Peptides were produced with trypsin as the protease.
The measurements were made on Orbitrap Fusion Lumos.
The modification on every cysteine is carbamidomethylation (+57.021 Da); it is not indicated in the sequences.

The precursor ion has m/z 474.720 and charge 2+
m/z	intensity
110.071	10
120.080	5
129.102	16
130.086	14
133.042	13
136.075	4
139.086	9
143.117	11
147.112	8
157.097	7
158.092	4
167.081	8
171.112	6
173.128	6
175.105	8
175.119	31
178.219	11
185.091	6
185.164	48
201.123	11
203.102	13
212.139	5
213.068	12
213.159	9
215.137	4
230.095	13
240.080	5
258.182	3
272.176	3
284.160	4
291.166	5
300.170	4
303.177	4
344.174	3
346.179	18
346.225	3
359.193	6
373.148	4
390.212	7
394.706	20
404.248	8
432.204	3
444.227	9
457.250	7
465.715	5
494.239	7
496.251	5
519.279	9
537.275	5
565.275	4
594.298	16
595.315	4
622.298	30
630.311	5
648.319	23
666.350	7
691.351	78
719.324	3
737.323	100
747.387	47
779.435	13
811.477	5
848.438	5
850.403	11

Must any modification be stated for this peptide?
Negative.

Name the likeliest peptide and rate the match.
CPPGFSGAR
Probability correct: 99%

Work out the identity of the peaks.
175.119 y1; 303.177 y3; 390.212 y4; 537.275 y5; 594.298 y6; 691.351 y7; 346.179 y7++; 394.706 y8++; 158.092 y1-NH3; 240.080 b2-H2O; 133.042 a1; 230.095 a2; 465.715 prec-H2O++; 120.080 Imm-F